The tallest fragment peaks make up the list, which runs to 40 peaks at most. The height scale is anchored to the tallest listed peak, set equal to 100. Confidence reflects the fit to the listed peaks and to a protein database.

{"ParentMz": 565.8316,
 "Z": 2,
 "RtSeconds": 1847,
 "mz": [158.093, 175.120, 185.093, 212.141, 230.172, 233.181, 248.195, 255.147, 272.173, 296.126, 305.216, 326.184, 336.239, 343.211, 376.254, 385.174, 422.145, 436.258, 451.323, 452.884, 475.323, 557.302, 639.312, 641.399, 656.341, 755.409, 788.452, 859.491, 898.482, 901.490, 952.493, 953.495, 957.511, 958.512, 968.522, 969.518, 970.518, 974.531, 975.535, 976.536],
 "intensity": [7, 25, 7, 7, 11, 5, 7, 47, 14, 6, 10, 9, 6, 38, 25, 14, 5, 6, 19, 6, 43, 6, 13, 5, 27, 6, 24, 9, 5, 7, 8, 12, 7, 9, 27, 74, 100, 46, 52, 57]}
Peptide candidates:
* [TMTpro]-AVPSEAPR, 99%
Modified residues: a TMTpro tag on the N-terminus
Elemental formula: C43[13C]7H84N12[15N]2O15
Mass error: +6.2 ppm
Measured neutral mass: 1129.649 Da
Matched peaks:
| m/z | ion |
|---|---|
| 158.093 | y1-NH3 |
| 175.120 | y1 |
| 255.147 | y2-NH3 |
| 272.173 | y2 |
| 305.216 | intact tag |
| 326.184 | y3-NH3 |
| 343.211 | y3 |
| 376.254 | b1 |
| 385.174 | int. PSEA |
| 475.323 | b2 |
| 639.312 | y6-NH3 |
| 641.399 | b4-H2O |
| 656.341 | y6 |
| 755.409 | y7 |
| 788.452 | b5 |
| 859.491 | b6 |

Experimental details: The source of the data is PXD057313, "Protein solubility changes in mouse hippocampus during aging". The sample is from Mus musculus. Experimental condition: run type: fraction series; material: hippocampus; fraction: 27. Protease for the digest: trypsin. Spectra from Orbitrap Exploris 480, fragmentation method HCD.